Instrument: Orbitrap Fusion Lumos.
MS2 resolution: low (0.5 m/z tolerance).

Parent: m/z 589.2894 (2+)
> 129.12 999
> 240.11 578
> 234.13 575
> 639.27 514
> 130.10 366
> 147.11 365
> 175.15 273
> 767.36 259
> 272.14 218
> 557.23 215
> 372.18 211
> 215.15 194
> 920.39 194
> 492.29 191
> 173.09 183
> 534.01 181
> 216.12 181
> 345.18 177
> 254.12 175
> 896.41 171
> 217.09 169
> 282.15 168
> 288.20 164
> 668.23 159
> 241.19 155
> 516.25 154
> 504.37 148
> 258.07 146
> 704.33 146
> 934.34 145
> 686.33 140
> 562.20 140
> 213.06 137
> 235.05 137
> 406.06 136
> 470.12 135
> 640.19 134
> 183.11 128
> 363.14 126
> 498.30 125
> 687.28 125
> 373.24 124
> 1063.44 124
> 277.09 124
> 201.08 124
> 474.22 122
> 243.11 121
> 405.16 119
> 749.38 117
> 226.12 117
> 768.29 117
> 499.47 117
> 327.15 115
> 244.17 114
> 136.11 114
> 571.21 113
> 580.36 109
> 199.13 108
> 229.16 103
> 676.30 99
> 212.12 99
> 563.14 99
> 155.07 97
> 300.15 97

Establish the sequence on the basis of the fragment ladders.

From precursor m/z 589.2894 and charge 2+, the neutral mass comes to 1176.564 Da.

Here is the y series, read from the C-terminus and starting from water plus a proton (19.018):
y1 147.11: +128.09 = K/Q
y2 234.13: +87.02 = S
y3 363.14: +129.01 = E
y4 492.29: +129.15 = E
y5 639.27: +146.98 = F
y6 767.36: +128.09 = K/Q
y7 896.41: +129.05 = E
Beyond the last y ion, up to the whole peptide (MH+): 281.16 = residues not identified by this step

b series (read from the N-terminus; start 1.007, a proton):
b 183.11: +182.10 = residues not identified by this step
b 282.15: +99.04 = V
b 686.33: +404.18 = residues not identified by this step

That gives [182.10 Da]VE(K/Q)FEES(K/Q); these steps do not settle the rest.

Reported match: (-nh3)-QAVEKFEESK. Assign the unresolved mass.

- (-nh3)-QA: calculated 182.069, observed 182.10
The peptide's calculated mass is 1176.566 Da.

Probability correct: 99%
Annotated peaks:
- 147.11: y1
- 234.13: y2
- 363.14: y3
- 492.29: y4
- 639.27: y5
- 767.36: y6
- 896.41: y7
- 498.30: y8++
- 183.11: b2
- 282.15: b3
- 686.33: b6
- 129.12: y1-H2O
- 345.18: y3-H2O
- 474.22: y4-H2O
- 749.38: y6-H2O
- 668.23: b6-H2O
- 155.07: a2
- 254.12: a3
- 580.36: p-H2O++
- 640.19: y5 13C
- 768.29: y6 13C